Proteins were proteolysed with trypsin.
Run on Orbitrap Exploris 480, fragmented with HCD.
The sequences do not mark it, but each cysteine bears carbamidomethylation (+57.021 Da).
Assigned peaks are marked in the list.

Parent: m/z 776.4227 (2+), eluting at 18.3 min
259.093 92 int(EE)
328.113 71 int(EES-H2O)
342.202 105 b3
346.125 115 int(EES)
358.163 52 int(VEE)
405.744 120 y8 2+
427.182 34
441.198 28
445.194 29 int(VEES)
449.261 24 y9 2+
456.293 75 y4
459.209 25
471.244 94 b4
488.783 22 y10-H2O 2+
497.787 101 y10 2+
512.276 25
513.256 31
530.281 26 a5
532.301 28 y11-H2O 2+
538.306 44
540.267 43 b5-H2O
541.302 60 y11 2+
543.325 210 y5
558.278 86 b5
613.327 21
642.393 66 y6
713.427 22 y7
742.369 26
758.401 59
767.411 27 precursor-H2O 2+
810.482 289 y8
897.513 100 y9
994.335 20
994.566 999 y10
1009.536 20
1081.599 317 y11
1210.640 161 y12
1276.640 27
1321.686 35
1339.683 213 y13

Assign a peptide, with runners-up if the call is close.
IVEESPSPAVSPALR
Match confidence: 99%

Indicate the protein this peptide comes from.
Acetyl-CoA carboxylase biotin carboxylase subunit (HNV28_20090, A0A7Y4IK57), residues 240 to 254 (other genes whose proteins hold it: 2).

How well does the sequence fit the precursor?
The error is +0.3 ppm, given a calculated m/z of 776.4225.

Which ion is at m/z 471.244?
Peak m/z 471.244 -> b4: the first 4 residues (IVEE), charge 1+.

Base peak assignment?
m/z 994.566 is y10: the last 10 residues (PSPAVSPALR), charge 1+.